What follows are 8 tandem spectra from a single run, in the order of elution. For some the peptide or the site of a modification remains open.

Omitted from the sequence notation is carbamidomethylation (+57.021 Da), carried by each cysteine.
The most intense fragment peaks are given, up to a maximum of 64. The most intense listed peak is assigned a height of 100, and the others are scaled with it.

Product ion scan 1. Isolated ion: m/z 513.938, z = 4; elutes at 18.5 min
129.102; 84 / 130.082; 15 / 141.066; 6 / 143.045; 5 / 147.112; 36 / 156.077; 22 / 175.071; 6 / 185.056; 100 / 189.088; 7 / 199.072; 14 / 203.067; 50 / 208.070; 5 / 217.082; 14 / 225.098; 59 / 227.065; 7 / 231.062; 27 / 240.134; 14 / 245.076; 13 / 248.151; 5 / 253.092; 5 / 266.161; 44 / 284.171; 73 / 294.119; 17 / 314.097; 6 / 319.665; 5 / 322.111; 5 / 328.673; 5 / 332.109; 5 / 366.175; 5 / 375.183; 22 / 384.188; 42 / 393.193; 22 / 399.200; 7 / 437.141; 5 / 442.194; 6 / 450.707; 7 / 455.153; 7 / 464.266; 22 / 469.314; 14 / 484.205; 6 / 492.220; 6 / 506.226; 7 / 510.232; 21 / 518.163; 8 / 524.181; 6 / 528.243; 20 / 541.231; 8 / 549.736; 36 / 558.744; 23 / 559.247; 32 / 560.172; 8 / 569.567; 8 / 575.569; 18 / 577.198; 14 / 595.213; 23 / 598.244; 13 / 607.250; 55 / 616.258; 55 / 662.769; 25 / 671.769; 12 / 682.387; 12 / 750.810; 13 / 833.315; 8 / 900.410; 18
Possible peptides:
* DDSHS(ph)AEDSEDEKEDHK [leaning]
* DDSHSAEDS(ph)EDEKEDHK [doubtful]
Too few site-determining ions to place the modification firmly.
Observed mass: 2051.723 Da
Peak identities, taking the likeliest candidate:
129.102; 84 y1-H2O / 130.082; 15 ? / 141.066; 6 ? / 143.045; 5 ? / 147.112; 36 y1 / 156.077; 22 ? / 175.071; 6 ? / 185.056; 100 ? / 189.088; 7 internal-SE-CO / 199.072; 14 internal-SE-H2O / 203.067; 50 a2 / 208.070; 5 ? / 217.082; 14 internal-SE / 225.098; 59 internal-SH / 227.065; 7 internal-ED-H2O / 231.062; 27 b2 / 240.134; 14 ? / 245.076; 13 internal-ED / 248.151; 5 ? / 253.092; 5 internal-DH / 266.161; 44 y2-H2O / 284.171; 73 y2 / 294.119; 17 ? / 314.097; 6 internal-EDS-H2O / 319.665; 5 y5-H2O(2+) / 322.111; 5 ? / 328.673; 5 y5(2+) / 332.109; 5 internal-EDS / 366.175; 5 ? / 375.183; 22 ? / 384.188; 42 y6-H2O(2+) / 393.193; 22 y6(2+) / 399.200; 7 y3 / 437.141; 5 b4-H2O / 442.194; 6 y7-NH3(2+) / 450.707; 7 y7(2+) / 455.153; 7 b4 / 464.266; 22 ? / 469.314; 14 ? / 484.205; 6 ? / 492.220; 6 ? / 506.226; 7 y8-H2O(2+) / 510.232; 21 y4-H2O / 518.163; 8 ? / 524.181; 6 b5-H3PO4 / 528.243; 20 y4 / 541.231; 8 ? / 549.736; 36 y9-H2O(2+) / 558.744; 23 y9(2+) / 559.247; 32 y9(2+) iso1 / 560.172; 8 ? / 569.567; 8 ? / 575.569; 18 ? / 577.198; 14 ? / 595.213; 23 b6-H3PO4 / 598.244; 13 ? / 607.250; 55 y10-H2O(2+) / 616.258; 55 y10(2+) / 662.769; 25 ? / 671.769; 12 y11-H2O(2+) / 682.387; 12 ? / 750.810; 13 y13-H3PO4(2+) / 833.315; 8 ? / 900.410; 18 y7

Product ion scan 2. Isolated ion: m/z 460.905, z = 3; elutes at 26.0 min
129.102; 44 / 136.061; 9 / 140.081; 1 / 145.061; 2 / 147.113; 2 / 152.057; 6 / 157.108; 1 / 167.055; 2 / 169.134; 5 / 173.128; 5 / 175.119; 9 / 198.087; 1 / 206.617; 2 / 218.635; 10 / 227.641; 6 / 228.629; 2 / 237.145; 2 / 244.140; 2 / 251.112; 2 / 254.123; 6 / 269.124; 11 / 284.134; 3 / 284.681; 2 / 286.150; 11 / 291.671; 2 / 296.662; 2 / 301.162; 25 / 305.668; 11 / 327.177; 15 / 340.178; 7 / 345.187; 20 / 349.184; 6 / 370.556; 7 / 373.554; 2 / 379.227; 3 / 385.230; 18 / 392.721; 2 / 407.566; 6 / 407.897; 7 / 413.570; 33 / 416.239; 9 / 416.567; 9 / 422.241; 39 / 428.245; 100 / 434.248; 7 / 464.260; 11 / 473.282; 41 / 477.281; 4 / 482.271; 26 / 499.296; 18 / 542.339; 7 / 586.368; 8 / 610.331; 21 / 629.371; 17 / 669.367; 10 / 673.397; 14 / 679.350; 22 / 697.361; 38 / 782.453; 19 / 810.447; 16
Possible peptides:
* ERPVQSLKTS(ph)R [leaning]
* ERPVQSLKT(ph)SR [doubtful]
Too few site-determining ions to place the modification firmly.
Observed mass: 1379.693 Da
Peak identities, taking the likeliest candidate:
129.102; 44 ? / 136.061; 9 ? / 140.081; 1 ? / 145.061; 2 ? / 147.113; 2 ? / 152.057; 6 ? / 157.108; 1 y1-H2O / 167.055; 2 ? / 169.134; 5 ? / 173.128; 5 ? / 175.119; 9 y1 / 198.087; 1 ? / 206.617; 2 ? / 218.635; 10 ? / 227.641; 6 ? / 228.629; 2 ? / 237.145; 2 y4-H3PO4(2+) / 244.140; 2 y2-H3PO4 / 251.112; 2 ? / 254.123; 6 ? / 269.124; 11 b2-NH3 / 284.134; 3 ? / 284.681; 2 ? / 286.150; 11 b2 / 291.671; 2 ? / 296.662; 2 b5-H2O(2+) / 301.162; 25 ? / 305.668; 11 b5(2+) / 327.177; 15 ? / 340.178; 7 b6-H2O(2+) / 345.187; 20 y3-H3PO4 / 349.184; 6 b6(2+) / 370.556; 7 ? / 373.554; 2 ? / 379.227; 3 ? / 385.230; 18 ? / 392.721; 2 ? / 407.566; 6 ? / 407.897; 7 ? / 413.570; 33 ? / 416.239; 9 ? / 416.567; 9 ? / 422.241; 39 ? / 428.245; 100 precursor-H3PO4(3+) / 434.248; 7 ? / 464.260; 11 b4-H2O / 473.282; 41 y4-H3PO4 / 477.281; 4 ? / 482.271; 26 b4 / 499.296; 18 y9-H3PO4(2+) / 542.339; 7 ? / 586.368; 8 y5-H3PO4 / 610.331; 21 b5 / 629.371; 17 ? / 669.367; 10 a6 / 673.397; 14 y6-H3PO4 / 679.350; 22 b6-H2O / 697.361; 38 b6 / 782.453; 19 a7 / 810.447; 16 b7

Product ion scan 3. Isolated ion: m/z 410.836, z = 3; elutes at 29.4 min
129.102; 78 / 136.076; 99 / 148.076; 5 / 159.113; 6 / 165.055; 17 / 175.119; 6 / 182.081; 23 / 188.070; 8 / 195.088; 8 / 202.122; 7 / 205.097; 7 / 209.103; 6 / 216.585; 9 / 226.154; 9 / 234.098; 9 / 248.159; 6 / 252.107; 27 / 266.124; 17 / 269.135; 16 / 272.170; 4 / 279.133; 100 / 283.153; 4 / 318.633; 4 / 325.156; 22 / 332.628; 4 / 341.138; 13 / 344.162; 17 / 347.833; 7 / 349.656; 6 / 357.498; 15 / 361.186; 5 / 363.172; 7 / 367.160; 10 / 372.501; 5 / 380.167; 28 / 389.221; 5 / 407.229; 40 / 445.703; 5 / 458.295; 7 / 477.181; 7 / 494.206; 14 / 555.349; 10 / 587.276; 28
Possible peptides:
* GGHQNS(ph)YKPY [tentative]
* GGHQNSY(ph)KPY [doubtful]
Too few site-determining ions to place the modification firmly.
Observed mass: 1229.486 Da
Peak identities, taking the likeliest candidate:
129.102; 78 ? / 136.076; 99 imm. Y / 148.076; 5 ? / 159.113; 6 ? / 165.055; 17 ? / 175.119; 6 ? / 182.081; 23 y1 / 188.070; 8 ? / 195.088; 8 internal-GH / 202.122; 7 ? / 205.097; 7 ? / 209.103; 6 ? / 216.585; 9 ? / 226.154; 9 internal-KP / 234.098; 9 b3-H2O / 248.159; 6 ? / 252.107; 27 b3 / 266.124; 17 internal-HQ / 269.135; 16 ? / 272.170; 4 ? / 279.133; 100 y2 / 283.153; 4 ? / 318.633; 4 ? / 325.156; 22 ? / 332.628; 4 ? / 341.138; 13 ? / 344.162; 17 ? / 347.833; 7 ? / 349.656; 6 ? / 357.498; 15 ? / 361.186; 5 ? / 363.172; 7 ? / 367.160; 10 ? / 372.501; 5 ? / 380.167; 28 b4 / 389.221; 5 ? / 407.229; 40 y3 / 445.703; 5 ? / 458.295; 7 ? / 477.181; 7 b5-NH3 / 494.206; 14 b5 / 555.349; 10 ? / 587.276; 28 ?

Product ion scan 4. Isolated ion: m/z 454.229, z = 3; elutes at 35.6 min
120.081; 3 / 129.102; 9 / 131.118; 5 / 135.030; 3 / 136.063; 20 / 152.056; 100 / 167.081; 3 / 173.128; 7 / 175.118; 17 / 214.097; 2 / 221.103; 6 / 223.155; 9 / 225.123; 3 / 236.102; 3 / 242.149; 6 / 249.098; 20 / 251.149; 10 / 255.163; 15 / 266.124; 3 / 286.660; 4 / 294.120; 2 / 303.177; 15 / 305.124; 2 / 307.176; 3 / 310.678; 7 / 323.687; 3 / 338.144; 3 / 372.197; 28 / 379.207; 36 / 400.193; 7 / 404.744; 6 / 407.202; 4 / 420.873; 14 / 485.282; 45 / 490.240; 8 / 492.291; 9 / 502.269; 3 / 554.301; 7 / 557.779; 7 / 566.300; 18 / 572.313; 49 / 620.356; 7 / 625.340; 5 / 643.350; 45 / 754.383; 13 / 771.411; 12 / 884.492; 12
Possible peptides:
* LQHLQASLS(ph)QR [confident]
PTMs: phosphorylation on S9
Intensity explained: 50%
Observed mass: 1359.665 Da
Order taken from the database: L1-Q2, A6-S9
Peak identities:
120.081; 3 ? / 129.102; 9 ? / 131.118; 5 ? / 135.030; 3 ? / 136.063; 20 ? / 152.056; 100 ? / 167.081; 3 ? / 173.128; 7 ? / 175.118; 17 y1 / 214.097; 2 ? / 221.103; 6 ? / 223.155; 9 internal-HL-CO / 225.123; 3 b2-NH3 / 236.102; 3 ? / 242.149; 6 b2 / 249.098; 20 ? / 251.149; 10 internal-HL / 255.163; 15 ? / 266.124; 3 internal-QH / 286.660; 4 y5-H3PO4(2+) / 294.120; 2 ? / 303.177; 15 y2 / 305.124; 2 ? / 307.176; 3 ? / 310.678; 7 b5(2+) / 323.687; 3 ? / 338.144; 3 ? / 372.197; 28 y3-H3PO4 / 379.207; 36 b3 / 400.193; 7 ? / 404.744; 6 ? / 407.202; 4 ? / 420.873; 14 ? / 485.282; 45 y4-H3PO4 / 490.240; 8 ? / 492.291; 9 b4 / 502.269; 3 ? / 554.301; 7 ? / 557.779; 7 ? / 566.300; 18 ? / 572.313; 49 y5-H3PO4 / 620.356; 7 ? / 625.340; 5 ? / 643.350; 45 y6-H3PO4 / 754.383; 13 ? / 771.411; 12 y7-H3PO4 / 884.492; 12 y8-H3PO4

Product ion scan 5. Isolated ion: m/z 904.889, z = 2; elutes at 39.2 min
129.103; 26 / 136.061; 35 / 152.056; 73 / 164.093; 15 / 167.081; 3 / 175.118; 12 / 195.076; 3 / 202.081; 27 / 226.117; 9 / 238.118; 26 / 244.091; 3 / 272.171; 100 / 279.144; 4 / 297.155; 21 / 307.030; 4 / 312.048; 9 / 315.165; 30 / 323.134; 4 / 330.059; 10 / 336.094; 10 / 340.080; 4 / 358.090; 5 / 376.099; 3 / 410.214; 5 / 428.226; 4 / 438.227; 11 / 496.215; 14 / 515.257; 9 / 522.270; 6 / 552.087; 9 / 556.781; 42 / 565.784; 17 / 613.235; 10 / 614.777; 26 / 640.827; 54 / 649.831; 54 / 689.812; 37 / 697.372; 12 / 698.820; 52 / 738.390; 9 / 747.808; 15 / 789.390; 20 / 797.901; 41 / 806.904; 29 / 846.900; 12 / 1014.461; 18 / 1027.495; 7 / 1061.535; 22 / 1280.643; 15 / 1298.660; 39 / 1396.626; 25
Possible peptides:
* NSLPAS(ph)PAHQLSSS(ph)PR [fairly confident]
PTMs: phosphorylation on S6 and phosphorylation on S14
Intensity explained: 36%
Observed mass: 1807.763 Da
Order taken from the database: N1-S2, P4-A8, H9-L11, S12-S14
Peak identities:
129.103; 26 ? / 136.061; 35 ? / 152.056; 73 ? / 164.093; 15 ? / 167.081; 3 ? / 175.118; 12 y1 / 195.076; 3 ? / 202.081; 27 b2 / 226.117; 9 ? / 238.118; 26 ? / 244.091; 3 ? / 272.171; 100 y2 / 279.144; 4 ? / 297.155; 21 b3-H2O / 307.030; 4 ? / 312.048; 9 ? / 315.165; 30 b3 / 323.134; 4 ? / 330.059; 10 ? / 336.094; 10 internal-PAS(ph) / 340.080; 4 ? / 358.090; 5 ? / 376.099; 3 ? / 410.214; 5 ? / 428.226; 4 y4-H3PO4 / 438.227; 11 ? / 496.215; 14 y8(2+) / 515.257; 9 y5-H3PO4 / 522.270; 6 ? / 552.087; 9 ? / 556.781; 42 ? / 565.784; 17 ? / 613.235; 10 y5 / 614.777; 26 y11-H3PO4(2+) / 640.827; 54 ? / 649.831; 54 ? / 689.812; 37 ? / 697.372; 12 ? / 698.820; 52 y13-H3PO4(2+) / 738.390; 9 ? / 747.808; 15 y13(2+) / 789.390; 20 ? / 797.901; 41 ? / 806.904; 29 ? / 846.900; 12 ? / 1014.461; 18 ? / 1027.495; 7 ? / 1061.535; 22 y10-H3PO4 / 1280.643; 15 ? / 1298.660; 39 ? / 1396.626; 25 y13-H3PO4

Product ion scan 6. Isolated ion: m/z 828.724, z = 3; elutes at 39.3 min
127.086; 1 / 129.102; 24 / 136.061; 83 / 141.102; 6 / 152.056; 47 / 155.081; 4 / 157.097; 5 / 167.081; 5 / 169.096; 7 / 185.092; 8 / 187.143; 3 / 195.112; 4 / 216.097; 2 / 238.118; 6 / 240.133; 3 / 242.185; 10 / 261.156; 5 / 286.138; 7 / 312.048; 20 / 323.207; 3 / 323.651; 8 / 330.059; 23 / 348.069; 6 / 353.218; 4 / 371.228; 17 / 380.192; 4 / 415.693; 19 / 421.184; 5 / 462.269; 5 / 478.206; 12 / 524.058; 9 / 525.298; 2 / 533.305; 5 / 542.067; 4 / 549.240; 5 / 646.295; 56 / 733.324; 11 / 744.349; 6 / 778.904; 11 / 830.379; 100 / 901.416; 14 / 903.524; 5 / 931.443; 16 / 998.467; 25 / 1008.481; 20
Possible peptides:
* LKEPGPPLASSQGGS(ph)PAPSPAGCGGK [leaning]
* LKEPGPPLASS(ph)QGGSPAPSPAGCGGK [doubtful]
* LKEPGPPLAS(ph)SQGGSPAPSPAGCGGK [doubtful]
Too few site-determining ions to place the modification firmly.
Observed mass: 2483.150 Da
Peak identities, taking the likeliest candidate:
127.086; 1 internal-PG-CO / 129.102; 24 y1-H2O / 136.061; 83 ? / 141.102; 6 internal-PA-CO / 152.056; 47 ? / 155.081; 4 internal-PG / 157.097; 5 internal-PS-CO / 167.081; 5 internal-PS-H2O / 169.096; 7 internal-PA / 185.092; 8 internal-PS / 187.143; 3 ? / 195.112; 4 internal-PP / 216.097; 2 internal-SQ / 238.118; 6 ? / 240.133; 3 ? / 242.185; 10 b2 / 261.156; 5 y3 / 286.138; 7 ? / 312.048; 20 ? / 323.207; 3 ? / 323.651; 8 y7(2+) / 330.059; 23 ? / 348.069; 6 ? / 353.218; 4 b3-H2O / 371.228; 17 b3 / 380.192; 4 ? / 415.693; 19 y9(2+) / 421.184; 5 y4 / 462.269; 5 internal-PGPPL / 478.206; 12 y5 / 524.058; 9 ? / 525.298; 2 b5 / 533.305; 5 internal-PGPPLA / 542.067; 4 ? / 549.240; 5 y6 / 646.295; 56 y7 / 733.324; 11 y8 / 744.349; 6 ? / 778.904; 11 b17-H3PO4(2+) / 830.379; 100 y9 / 901.416; 14 y10 / 903.524; 5 b9 / 931.443; 16 y21-H3PO4(2+) / 998.467; 25 y11 / 1008.481; 20 y23-H3PO4(2+)

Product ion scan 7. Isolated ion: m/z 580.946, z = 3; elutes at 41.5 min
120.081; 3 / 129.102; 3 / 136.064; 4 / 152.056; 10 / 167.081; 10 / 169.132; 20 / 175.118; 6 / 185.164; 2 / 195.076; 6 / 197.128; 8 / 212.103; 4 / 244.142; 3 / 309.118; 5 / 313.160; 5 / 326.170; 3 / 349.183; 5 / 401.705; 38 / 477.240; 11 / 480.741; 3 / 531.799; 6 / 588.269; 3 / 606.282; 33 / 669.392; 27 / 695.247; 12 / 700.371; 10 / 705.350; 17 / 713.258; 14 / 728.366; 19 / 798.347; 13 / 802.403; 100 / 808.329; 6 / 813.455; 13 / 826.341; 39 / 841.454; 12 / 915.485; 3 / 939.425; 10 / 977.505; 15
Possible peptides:
* RSS(ph)GTSGLLPVEQSSR [tentative]
* RSSGT(ph)SGLLPVEQSSR [doubtful]
* RS(ph)SGTSGLLPVEQSSR [doubtful]
* RSSGTS(ph)GLLPVEQSSR [doubtful]
Too few site-determining ions to place the modification firmly.
Observed mass: 1739.816 Da
Peak identities, taking the likeliest candidate:
120.081; 3 ? / 129.102; 3 ? / 136.064; 4 ? / 152.056; 10 ? / 167.081; 10 ? / 169.132; 20 internal-PV-CO / 175.118; 6 y1 / 185.164; 2 ? / 195.076; 6 ? / 197.128; 8 internal-PV / 212.103; 4 ? / 244.142; 3 b2 / 309.118; 5 ? / 313.160; 5 b3-H3PO4 / 326.170; 3 internal-PVE / 349.183; 5 y3 / 401.705; 38 y7(2+) / 477.240; 11 y4 / 480.741; 3 ? / 531.799; 6 ? / 588.269; 3 y5-H2O / 606.282; 33 y5 / 669.392; 27 ? / 695.247; 12 b7-H2O / 700.371; 10 ? / 705.350; 17 y6 / 713.258; 14 b7 / 728.366; 19 b8-H3PO4 / 798.347; 13 a8 / 802.403; 100 y7 / 808.329; 6 b8-H2O / 813.455; 13 ? / 826.341; 39 b8 / 841.454; 12 b9-H3PO4 / 915.485; 3 y8 / 939.425; 10 b9 / 977.505; 15 ?

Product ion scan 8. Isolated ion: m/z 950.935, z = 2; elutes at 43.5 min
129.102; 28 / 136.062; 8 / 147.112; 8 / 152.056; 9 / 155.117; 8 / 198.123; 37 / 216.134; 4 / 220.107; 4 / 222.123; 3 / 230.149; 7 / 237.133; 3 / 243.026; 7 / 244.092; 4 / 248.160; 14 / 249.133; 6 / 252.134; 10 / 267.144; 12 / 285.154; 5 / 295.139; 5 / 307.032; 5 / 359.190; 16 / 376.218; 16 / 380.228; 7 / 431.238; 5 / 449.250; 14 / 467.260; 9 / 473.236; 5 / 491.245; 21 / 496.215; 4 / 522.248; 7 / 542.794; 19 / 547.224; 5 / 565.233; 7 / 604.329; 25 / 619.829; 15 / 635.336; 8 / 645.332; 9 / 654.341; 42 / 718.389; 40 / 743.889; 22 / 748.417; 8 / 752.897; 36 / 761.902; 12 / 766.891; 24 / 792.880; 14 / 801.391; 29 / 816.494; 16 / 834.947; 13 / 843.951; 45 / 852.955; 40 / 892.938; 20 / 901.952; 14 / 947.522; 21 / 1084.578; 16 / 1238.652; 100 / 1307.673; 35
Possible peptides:
* IS(ph)SKS(ph)PGHMVILDQTK [fairly confident]
* ISS(ph)KS(ph)PGHMVILDQTK [doubtful]
Too few site-determining ions to place the modification firmly.
PTMs: phosphorylation on S2 and phosphorylation on S5
Intensity explained: 57%
Observed mass: 1899.855 Da
Order taken from the database: I1-K4, P6-G7, M9-I11
Peak identities, taking the likeliest candidate:
129.102; 28 y1-H2O / 136.062; 8 ? / 147.112; 8 y1 / 152.056; 9 ? / 155.117; 8 ? / 198.123; 37 internal-SK-H2O / 216.134; 4 internal-SK / 220.107; 4 ? / 222.123; 3 ? / 230.149; 7 y2-H2O / 237.133; 3 ? / 243.026; 7 ? / 244.092; 4 internal-DQ / 248.160; 14 y2 / 249.133; 6 ? / 252.134; 10 ? / 267.144; 12 ? / 285.154; 5 ? / 295.139; 5 ? / 307.032; 5 ? / 359.190; 16 y3-NH3 / 376.218; 16 y3 / 380.228; 7 ? / 431.238; 5 ? / 449.250; 14 ? / 467.260; 9 ? / 473.236; 5 y4-H2O / 491.245; 21 y4 / 496.215; 4 b4 / 522.248; 7 internal-PGHMV / 542.794; 19 y9(2+) / 547.224; 5 ? / 565.233; 7 b5-H3PO4 / 604.329; 25 y5 / 619.829; 15 y11(2+) / 635.336; 8 internal-PGHMVI / 645.332; 9 ? / 654.341; 42 y12-H3PO4(2+) / 718.389; 40 y13-H3PO4(2+) / 743.889; 22 ? / 748.417; 8 ? / 752.897; 36 ? / 761.902; 12 y14-H3PO4(2+) / 766.891; 24 ? / 792.880; 14 ? / 801.391; 29 ? / 816.494; 16 ? / 834.947; 13 ? / 843.951; 45 ? / 852.955; 40 ? / 892.938; 20 ? / 901.952; 14 precursor-H3PO4(2+) / 947.522; 21 y8 / 1084.578; 16 y9 / 1238.652; 100 y11 / 1307.673; 35 y12-H3PO4

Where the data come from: The sample was obtained from Homo sapiens. Conditions of this sample: material: cancer cell line. Cleaved with trypsin. Instrument | Q Exactive Plus.